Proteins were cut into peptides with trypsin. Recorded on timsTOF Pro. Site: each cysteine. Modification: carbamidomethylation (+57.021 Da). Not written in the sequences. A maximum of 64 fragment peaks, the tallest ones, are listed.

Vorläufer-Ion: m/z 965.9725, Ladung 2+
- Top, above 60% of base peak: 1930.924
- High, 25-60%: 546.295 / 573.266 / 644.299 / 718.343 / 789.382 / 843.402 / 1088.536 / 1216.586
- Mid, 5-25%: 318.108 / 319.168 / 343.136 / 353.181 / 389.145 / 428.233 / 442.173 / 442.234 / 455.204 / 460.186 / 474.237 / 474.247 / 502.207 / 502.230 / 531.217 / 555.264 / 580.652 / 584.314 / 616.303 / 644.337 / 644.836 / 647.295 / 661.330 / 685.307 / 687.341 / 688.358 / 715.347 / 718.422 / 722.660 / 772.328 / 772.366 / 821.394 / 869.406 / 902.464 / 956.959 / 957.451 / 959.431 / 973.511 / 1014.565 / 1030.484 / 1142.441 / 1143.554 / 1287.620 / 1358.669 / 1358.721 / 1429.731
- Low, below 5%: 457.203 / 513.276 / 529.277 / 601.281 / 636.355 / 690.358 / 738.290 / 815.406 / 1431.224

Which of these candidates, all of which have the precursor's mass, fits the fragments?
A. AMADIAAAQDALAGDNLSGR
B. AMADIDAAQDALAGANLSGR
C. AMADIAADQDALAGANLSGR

Chosen: A (AMADIAAAQDALAGDNLSGR).

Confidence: high
Annotated peaks: [(1930.924, "p"), (718.343, "y7"), (644.299, "b7"), (573.266, "b6"), (789.382, "y8"), (546.295, "y5"), (1216.586, "y12"), (843.402, "b9"), (1088.536, "y11"), (502.230, "b5"), (973.511, "y10"), (1287.620, "y13"), (474.237, "a5"), (1429.731, "y15"), (957.451, "p-17^2"), (902.464, "y9"), (772.366, "y8-17"), (715.347, "b8"), (1358.669, "y14"), (956.959, "p-18^2"), (687.341, "a8"), (319.168, "y3"), (389.145, "b4"), (318.108, "int. MAD"), (555.264, "b6-18"), (661.330, "y6"), (815.406, "a9"), (529.277, "y5-17")]